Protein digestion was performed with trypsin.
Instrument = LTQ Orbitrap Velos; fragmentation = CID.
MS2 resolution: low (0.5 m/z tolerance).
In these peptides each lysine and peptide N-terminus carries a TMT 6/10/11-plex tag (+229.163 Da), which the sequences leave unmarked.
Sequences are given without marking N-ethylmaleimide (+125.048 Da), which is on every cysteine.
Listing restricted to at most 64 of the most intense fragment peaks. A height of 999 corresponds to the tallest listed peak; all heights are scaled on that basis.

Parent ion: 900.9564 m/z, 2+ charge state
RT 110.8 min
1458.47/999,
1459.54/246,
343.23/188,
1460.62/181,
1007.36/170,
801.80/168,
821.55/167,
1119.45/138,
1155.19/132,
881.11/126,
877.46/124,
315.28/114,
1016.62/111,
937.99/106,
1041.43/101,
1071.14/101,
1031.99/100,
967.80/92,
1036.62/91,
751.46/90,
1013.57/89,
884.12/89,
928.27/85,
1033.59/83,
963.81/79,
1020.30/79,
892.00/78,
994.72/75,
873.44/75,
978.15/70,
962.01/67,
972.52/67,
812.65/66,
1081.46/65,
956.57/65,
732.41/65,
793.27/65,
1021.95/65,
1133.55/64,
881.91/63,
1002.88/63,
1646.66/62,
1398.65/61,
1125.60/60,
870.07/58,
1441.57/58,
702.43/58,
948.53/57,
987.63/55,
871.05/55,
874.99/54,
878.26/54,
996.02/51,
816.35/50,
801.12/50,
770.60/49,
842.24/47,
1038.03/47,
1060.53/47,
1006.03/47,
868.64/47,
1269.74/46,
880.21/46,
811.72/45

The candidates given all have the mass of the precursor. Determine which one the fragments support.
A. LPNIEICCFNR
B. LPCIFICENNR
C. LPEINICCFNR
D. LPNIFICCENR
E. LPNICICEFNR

B; LPCIFICENNR. The counts of b and y ions that match are 3 for A, 9 for B, 4 for C, 4 for D and 3 for E.

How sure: high, 99%
Peak assignments: 315.28 [a1]; 343.23 [b1]; 873.44 [y6]; 892.00 [precursor-H2O^2+]; 928.27 [b5]; 1020.30 [y7]; 1041.43 [b6]; 1133.55 [y8]; 1398.65 [b8]; 1441.57 [y10-NH3]; 1458.47 [y10]; 1459.54 [y10 iso1]